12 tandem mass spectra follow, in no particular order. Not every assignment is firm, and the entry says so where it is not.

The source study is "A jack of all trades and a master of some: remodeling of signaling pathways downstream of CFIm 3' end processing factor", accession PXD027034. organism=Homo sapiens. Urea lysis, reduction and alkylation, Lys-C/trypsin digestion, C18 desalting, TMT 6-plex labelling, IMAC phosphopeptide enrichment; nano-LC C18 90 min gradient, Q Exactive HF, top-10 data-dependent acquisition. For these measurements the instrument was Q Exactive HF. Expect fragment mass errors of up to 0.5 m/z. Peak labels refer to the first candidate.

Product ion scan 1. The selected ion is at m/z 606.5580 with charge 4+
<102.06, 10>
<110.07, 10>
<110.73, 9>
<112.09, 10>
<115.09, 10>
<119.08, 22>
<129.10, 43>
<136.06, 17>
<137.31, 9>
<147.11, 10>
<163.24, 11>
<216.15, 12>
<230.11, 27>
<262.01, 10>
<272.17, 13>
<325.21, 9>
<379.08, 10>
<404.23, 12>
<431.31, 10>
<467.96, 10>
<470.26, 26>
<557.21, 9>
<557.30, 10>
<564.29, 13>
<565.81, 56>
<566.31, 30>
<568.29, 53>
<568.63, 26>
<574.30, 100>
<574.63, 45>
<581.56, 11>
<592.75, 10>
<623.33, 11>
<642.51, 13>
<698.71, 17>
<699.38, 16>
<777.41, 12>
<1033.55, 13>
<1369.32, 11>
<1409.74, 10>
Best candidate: no reliable match

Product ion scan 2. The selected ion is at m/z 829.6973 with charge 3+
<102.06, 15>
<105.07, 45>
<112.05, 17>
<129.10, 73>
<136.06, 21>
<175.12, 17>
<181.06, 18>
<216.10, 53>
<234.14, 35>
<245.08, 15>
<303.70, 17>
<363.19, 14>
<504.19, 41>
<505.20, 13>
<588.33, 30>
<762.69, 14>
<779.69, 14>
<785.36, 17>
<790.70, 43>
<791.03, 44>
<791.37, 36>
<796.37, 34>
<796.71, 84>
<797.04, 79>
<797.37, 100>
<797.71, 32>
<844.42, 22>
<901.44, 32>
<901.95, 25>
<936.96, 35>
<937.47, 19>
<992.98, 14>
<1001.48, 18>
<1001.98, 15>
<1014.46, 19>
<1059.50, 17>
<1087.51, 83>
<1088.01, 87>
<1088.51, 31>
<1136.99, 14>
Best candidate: unidentified

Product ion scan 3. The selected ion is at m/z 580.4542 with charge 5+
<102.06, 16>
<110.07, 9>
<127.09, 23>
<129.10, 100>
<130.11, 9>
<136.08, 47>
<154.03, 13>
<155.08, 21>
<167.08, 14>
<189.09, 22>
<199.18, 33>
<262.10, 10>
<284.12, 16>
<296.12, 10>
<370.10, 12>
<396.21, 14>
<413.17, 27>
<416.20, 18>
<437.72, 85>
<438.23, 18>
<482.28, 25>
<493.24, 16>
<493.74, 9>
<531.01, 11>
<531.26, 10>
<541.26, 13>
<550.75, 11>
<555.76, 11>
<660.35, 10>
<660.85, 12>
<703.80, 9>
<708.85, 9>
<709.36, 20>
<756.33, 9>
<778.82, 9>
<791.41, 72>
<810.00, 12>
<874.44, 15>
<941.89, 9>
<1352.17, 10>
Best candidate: not identified

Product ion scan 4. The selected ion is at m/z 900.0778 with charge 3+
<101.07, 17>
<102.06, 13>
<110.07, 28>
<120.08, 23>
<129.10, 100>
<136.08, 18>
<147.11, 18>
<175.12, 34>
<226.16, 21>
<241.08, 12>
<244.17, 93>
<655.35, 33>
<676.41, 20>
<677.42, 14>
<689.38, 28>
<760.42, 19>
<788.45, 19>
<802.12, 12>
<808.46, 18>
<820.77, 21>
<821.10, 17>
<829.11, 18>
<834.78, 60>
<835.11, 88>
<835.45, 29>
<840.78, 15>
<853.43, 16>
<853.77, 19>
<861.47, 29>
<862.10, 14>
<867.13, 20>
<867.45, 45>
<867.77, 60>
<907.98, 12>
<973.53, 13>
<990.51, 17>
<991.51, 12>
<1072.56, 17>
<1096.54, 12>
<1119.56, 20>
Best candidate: not identified

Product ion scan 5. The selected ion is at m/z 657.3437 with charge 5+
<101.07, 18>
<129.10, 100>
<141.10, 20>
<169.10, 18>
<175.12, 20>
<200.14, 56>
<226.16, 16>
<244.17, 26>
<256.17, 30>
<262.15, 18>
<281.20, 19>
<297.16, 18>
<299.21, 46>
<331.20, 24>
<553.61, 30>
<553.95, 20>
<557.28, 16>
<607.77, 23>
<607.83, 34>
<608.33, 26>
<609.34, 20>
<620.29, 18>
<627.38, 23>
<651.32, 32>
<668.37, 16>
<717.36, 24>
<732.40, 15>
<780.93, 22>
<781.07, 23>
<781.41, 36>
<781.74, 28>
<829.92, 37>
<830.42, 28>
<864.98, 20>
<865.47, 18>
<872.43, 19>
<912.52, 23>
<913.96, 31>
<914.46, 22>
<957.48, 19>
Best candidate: unknown

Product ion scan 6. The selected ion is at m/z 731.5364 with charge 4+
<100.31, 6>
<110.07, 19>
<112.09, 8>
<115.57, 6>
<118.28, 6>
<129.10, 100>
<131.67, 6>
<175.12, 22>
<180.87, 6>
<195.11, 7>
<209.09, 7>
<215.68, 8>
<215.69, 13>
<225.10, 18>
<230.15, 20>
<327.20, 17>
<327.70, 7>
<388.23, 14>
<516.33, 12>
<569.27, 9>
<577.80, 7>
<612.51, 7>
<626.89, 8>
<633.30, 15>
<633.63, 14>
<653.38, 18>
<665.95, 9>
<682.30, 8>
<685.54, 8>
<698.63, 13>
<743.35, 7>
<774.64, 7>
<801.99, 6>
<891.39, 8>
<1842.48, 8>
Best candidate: unassigned

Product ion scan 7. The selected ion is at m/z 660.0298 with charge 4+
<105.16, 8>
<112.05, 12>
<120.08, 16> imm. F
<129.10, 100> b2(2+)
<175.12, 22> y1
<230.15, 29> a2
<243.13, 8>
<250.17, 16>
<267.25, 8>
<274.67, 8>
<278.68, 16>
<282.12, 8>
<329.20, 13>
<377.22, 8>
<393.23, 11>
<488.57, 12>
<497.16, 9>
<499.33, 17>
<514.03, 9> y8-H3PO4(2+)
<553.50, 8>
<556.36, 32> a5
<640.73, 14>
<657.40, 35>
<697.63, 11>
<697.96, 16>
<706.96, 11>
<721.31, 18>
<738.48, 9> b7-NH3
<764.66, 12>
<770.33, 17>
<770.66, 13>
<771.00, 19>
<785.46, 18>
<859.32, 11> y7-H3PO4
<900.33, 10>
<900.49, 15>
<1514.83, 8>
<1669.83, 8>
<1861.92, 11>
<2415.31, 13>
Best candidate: KELGRNGGS(+79.97)M(+15.99)HHLS(+79.97)LFFT(+79.97)GHR
Reliability: 0.99
Mass error: -0.3 ppm

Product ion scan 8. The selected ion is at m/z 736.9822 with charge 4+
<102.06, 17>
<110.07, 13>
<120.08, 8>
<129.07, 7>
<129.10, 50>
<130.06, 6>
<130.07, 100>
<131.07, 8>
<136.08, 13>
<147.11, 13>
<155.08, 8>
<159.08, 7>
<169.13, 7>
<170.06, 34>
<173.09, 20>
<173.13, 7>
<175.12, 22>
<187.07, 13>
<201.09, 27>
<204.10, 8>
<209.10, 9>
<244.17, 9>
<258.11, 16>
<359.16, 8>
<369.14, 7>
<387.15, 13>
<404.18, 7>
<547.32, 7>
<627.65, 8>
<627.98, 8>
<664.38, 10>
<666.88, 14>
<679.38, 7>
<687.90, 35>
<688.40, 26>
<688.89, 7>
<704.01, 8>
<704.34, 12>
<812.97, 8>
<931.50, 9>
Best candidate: no peptide assigned

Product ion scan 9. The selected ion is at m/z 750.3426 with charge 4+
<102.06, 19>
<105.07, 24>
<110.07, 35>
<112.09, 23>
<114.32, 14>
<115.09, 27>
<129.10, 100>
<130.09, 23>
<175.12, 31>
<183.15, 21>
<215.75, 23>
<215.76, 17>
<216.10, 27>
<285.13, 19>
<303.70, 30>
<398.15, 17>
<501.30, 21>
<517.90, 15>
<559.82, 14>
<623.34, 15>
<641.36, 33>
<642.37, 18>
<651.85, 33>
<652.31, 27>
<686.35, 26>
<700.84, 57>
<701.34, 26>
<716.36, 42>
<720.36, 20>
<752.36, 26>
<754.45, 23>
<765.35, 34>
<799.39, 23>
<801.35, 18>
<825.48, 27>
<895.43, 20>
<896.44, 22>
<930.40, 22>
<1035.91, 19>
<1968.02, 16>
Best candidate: unassigned

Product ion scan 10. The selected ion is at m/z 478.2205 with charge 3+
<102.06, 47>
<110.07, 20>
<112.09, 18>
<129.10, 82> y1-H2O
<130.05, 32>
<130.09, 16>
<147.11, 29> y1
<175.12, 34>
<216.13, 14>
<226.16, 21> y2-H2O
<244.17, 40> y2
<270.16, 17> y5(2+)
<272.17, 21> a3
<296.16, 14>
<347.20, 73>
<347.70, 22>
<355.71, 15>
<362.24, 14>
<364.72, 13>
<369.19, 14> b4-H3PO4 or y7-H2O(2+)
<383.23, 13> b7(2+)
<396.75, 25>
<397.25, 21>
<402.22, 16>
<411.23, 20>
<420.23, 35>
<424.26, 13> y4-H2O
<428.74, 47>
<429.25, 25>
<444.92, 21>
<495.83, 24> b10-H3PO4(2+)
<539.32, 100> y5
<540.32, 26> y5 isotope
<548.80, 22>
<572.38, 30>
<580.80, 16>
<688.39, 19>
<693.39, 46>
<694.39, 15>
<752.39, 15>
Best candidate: KGNS(+79.97)PNSEPPTPK
Reliability: 0.90
Mass error: +0.1 ppm

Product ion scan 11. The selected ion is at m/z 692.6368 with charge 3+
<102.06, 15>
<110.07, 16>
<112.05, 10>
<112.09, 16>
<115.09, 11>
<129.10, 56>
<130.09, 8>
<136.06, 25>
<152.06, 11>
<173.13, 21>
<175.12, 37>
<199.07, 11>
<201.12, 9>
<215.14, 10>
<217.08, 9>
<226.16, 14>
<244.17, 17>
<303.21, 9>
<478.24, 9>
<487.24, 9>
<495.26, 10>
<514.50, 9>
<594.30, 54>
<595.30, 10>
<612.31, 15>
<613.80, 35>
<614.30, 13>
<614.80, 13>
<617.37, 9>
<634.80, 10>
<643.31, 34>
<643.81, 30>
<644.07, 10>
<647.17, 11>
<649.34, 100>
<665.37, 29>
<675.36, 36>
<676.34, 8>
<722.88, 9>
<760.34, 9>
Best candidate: not identified

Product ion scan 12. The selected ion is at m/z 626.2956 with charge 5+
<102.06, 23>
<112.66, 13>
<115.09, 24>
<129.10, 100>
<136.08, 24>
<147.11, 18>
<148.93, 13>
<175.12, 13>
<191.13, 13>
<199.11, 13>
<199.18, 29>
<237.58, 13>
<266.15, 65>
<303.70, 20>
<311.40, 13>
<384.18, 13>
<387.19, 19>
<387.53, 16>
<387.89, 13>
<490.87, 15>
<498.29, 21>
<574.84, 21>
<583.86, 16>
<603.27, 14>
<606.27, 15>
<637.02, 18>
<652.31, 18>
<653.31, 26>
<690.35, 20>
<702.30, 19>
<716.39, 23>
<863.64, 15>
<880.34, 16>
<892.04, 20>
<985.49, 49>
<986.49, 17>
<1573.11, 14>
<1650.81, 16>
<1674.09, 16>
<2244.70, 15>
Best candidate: unidentified